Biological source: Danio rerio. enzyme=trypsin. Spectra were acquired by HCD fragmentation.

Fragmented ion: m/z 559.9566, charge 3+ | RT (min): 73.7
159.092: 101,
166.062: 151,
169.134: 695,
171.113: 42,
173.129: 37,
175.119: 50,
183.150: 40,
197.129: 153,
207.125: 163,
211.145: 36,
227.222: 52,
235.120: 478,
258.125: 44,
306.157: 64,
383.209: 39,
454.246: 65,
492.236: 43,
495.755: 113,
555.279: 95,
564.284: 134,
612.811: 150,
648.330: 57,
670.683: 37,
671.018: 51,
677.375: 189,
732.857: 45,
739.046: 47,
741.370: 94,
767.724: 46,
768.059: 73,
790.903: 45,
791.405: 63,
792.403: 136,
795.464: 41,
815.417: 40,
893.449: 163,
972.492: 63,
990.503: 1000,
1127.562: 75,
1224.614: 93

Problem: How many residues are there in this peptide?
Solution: The peptide has 15 residues.

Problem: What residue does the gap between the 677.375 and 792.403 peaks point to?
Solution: The gap equals 115.028 and corresponds to aspartate (D), which has a residue mass of 115.027.

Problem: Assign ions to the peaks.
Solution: 159.09 immonium W | 169.13 a2 | 171.11 int. LG | 175.12 y1 | 197.13 b2 | 207.13 int. PH-CO | 235.12 int. PH | 258.13 int. WA | 306.16 int. APH | 383.21 b3 | 454.25 b4 | 492.24 int. WAPH | 495.76 y9++ | 555.28 y10-H2O++ | 564.28 y10++ | 612.81 y11++ | 648.33 y12++ | 677.38 y6 | 732.86 y13-NH3++ | 741.37 y13++ | 790.90 y14++ | 791.41 y14++ iso1 | 792.40 y7 | 893.45 y8 | 972.49 y9-H2O | 990.50 y9 | 1127.56 y10 | 1224.61 y11

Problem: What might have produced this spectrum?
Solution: PVWAPHPTDGFQLGR (0.99)

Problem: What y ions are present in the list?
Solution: y1, y6, y7, y8, y9, y10, y11, y12, y13 and y14.